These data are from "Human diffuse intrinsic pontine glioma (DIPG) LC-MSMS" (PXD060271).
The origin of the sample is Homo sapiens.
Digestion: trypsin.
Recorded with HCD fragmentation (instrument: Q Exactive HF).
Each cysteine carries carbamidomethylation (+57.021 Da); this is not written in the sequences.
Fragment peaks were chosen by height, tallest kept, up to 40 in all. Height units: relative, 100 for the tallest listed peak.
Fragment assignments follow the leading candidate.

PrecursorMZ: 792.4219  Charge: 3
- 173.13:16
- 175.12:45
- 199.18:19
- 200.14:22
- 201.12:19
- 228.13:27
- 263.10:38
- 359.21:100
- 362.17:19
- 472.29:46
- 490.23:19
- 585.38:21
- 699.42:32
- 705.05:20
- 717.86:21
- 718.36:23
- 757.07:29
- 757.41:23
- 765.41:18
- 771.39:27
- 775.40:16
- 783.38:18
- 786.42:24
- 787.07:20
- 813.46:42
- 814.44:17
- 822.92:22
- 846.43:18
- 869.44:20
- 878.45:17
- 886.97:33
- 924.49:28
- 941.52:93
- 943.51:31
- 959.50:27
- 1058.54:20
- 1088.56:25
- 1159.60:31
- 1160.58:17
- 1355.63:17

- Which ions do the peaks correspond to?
  y1+ 175.12 | y4-NH3++ 228.13 | b2+ 263.10 | y3+ 359.21 | b3+ 362.17 | y4+ 472.29 | b4+ 490.23 | y5+ 585.38 | y6+ 699.42 | y17+++ 705.05 | b11++ 717.86 | y12++ 765.41 | p-H2O+++ 786.42 | y7+ 813.46 | y13++ 822.92 | b7+ 846.43 | y14-NH3++ 878.45 | y14++ 886.97 | y8-NH3+ 924.49 | y8+ 941.52 | y15++ 943.51 | b9+ 1088.56 | y9+ 1159.60

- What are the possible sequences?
  FDVQLKDLEKW(diox)QNNLLPSR
Probability: 90%
Competing matches: none